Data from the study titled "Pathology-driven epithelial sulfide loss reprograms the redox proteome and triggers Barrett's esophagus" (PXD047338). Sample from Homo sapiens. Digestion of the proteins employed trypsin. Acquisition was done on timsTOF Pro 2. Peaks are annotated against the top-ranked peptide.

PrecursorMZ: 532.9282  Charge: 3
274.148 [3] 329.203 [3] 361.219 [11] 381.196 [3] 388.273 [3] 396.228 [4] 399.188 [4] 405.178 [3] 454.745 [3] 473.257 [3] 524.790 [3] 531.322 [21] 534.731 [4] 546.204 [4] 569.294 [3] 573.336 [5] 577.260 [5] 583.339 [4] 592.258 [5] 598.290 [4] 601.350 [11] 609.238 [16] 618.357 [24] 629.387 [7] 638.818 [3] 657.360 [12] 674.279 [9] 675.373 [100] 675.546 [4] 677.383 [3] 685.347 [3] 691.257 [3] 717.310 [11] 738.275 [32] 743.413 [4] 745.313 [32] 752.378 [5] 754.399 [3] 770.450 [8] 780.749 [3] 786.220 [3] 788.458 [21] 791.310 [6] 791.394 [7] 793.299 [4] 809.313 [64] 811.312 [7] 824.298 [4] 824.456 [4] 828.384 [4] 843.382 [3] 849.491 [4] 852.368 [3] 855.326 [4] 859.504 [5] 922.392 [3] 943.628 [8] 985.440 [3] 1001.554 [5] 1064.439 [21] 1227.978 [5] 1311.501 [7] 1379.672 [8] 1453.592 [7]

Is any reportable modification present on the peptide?
Yes, modified as follows: oxidation on M2 and oxidation on M3.

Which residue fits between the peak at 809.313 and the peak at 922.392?
The spacing of 113.079 matches leucine or isoleucine (L/I), whose residue mass is 113.084.

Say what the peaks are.
y3+	361.219
y5+	531.322
y6+	618.357
y7+	675.373
y8+	788.458
y9+	859.504
b5+	609.238
b6+	738.275
b7+	809.313
b8+	922.392
y7-H2O+	657.360
y8-H2O+	770.450
b6-CH4SO+	674.279
b7-CH4SO+	745.313
b7-H2O+	791.310

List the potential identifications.
KM(+15.99)M(+15.99)ADEALGSGLVSR
Est. probability: 99%

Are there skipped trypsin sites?
Uncut after K1; total 1.

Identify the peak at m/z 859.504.
The annotation at m/z 859.504 is y9+, which stands for the last 9 residues (ALGSGLVSR), charge 1+.

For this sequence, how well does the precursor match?
Error -1.2 ppm vs. calculated m/z 532.9289.